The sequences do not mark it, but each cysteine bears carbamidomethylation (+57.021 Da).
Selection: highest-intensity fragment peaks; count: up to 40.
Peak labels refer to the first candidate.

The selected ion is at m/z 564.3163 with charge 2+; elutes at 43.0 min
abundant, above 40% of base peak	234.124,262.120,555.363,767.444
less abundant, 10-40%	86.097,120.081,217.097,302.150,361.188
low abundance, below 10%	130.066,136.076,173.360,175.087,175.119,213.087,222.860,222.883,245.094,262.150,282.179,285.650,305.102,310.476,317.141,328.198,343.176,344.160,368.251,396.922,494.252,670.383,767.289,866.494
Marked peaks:
* 175.119 = y1
* 555.363 = y5
* 670.383 = y6
* 767.444 = y7
* 262.120 = b2
* 361.188 = b3
* 328.198 = y3-NH3
* 245.094 = b2-NH3
* 343.176 = b3-H2O
* 344.160 = b3-NH3
* 234.124 = a2
* 213.087 = PD internal
* 86.097 = L/I immonium
* 120.081 = F immonium
Candidate peptides:
- NFVPDPIAVR [very strong]
Calculated mass: 1126.6135 Da | Backbone bonds with an ion: 5 of 9 | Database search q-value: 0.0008 | Source protein: Uncharacterized protein (SMACR_01691, A0A8S9A144) | Position in protein: 204-213 | Organism: Sordaria macrospora | Measured neutral mass: 1126.618 Da | Residues the ladder does not order: N1-F2, P6-V9

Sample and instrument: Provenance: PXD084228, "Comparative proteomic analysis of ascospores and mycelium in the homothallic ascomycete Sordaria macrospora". Sample: Sordaria macrospora. Mycelium (liquid SWG, 4 days) or ascospores (solid SWG, 9-12 days) ground in liquid nitrogen, lysed; 12% SDS-PAGE lanes cut into 6 slices, in-gel digestion, C18 STAGE tips; nanoLC C18 on Q Exactive HF, data-dependent top-10 HCD. The sample: genotype: wild type; medium: SWG medium. Proteolysis was carried out with trypsin. Data were collected with HCD fragmentation on Q Exactive HF.